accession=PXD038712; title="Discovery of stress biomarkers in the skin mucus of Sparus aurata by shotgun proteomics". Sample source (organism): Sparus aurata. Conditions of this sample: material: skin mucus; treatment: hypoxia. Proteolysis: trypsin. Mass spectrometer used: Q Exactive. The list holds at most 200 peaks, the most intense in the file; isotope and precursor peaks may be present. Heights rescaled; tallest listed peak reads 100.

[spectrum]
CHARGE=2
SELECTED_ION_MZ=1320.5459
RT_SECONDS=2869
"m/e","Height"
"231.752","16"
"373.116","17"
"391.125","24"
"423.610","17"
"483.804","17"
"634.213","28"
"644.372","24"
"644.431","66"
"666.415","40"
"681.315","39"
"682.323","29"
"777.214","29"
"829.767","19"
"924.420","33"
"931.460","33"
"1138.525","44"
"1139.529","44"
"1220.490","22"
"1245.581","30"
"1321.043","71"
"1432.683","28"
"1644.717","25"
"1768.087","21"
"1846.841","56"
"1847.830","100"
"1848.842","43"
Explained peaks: [(681.315, "y6"), (931.460, "y8"), (1245.581, "y12"), (1846.841, "y18"), (391.125, "b3"), (634.213, "b5"), (373.116, "b3-18"), (777.214, "b6-17"), (682.323, "y6+i"), (1847.830, "y18+i"), (1848.842, "y18+2i")]
Rank 1: C[+57.0215]TEENC[+57.0215]PGTC[+57.0215]SVEGGAHINTFDGK
Est. probability: 0.90
Modified residues: carbamidomethylation on C1, carbamidomethylation on C6 and carbamidomethylation on C10
Molecular formula: C105H162N32O42S3
Error: +3.3 ppm
Bonds covered: 6 of 23
Protein match: VWFD domain-containing protein (A0A671UB16)
Protein positions: 324-347
Species: Sparus aurata